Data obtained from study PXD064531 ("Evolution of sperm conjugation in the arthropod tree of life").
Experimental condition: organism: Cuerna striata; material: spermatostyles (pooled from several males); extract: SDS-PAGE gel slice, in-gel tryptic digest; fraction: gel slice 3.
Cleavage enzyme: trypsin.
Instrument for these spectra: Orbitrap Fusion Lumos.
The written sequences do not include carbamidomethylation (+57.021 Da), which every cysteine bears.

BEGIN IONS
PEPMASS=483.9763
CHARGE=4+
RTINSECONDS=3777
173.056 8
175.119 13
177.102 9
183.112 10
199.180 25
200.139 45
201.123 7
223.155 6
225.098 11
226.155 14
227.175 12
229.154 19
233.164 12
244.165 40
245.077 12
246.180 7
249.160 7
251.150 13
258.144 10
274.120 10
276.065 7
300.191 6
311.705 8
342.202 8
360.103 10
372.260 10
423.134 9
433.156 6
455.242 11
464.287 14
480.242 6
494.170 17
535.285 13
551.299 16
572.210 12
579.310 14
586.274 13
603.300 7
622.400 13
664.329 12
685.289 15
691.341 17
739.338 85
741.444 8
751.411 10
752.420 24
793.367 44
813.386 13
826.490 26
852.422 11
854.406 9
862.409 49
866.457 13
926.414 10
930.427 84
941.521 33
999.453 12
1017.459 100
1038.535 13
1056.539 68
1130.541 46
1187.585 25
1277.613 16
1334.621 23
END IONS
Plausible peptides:
* IIDEDCMDDGFHLKPK | very strong, 99%
Molecular formula: C83H129N21O28S2
Matched intensity: 26%
Bond coverage: 10 of 15
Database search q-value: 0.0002
From protein: Proteasome subunit beta (g.25337, A0A1B6GG72)
Peaks accounted for:
a2	199.180
y2-H2O	226.155
b2	227.175
y2	244.165
y5²⁺	311.705
b3	342.202
internal DED	360.103
y3	372.260
internal GFHL	455.242
b5	586.274
y5	622.400
y7	826.490
y8	941.521
y9-H2O	1038.535
y9	1056.539
y10	1187.585